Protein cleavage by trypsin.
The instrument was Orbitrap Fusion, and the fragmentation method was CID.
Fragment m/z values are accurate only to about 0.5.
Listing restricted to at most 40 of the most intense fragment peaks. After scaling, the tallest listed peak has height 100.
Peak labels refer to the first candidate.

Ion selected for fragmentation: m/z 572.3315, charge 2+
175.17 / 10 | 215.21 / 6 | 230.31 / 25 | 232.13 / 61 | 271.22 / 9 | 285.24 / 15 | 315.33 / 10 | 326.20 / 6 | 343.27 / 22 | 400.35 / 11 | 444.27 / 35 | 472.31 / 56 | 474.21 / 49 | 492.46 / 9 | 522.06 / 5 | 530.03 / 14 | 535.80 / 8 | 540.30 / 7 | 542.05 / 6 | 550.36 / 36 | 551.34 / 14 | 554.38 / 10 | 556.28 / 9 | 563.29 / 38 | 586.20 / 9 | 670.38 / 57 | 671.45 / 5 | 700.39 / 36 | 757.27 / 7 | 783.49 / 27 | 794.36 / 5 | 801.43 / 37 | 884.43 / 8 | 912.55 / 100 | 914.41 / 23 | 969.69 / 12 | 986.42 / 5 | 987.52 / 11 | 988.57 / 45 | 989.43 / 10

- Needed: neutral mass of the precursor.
  Take the m/z, subtract 1.00728, multiply what remains by 2, and you get 1142.648 Da.

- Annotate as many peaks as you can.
  175.17 -> y1 | 215.21 -> y2-NH3 | 232.13 -> y2 | 315.33 -> a1 | 343.27 -> b1 | 444.27 -> b2 | 474.21 -> y4 | 563.29 -> p-H2O++ | 586.20 -> y5-NH3 | 670.38 -> b4 | 671.45 -> b4 M+1 | 700.39 -> y6 | 783.49 -> b5 | 801.43 -> y7 | 912.55 -> b6 | 969.69 -> b7

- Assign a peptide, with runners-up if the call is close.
  [TMT6plex]-LTPELEGR
ID confidence: 99%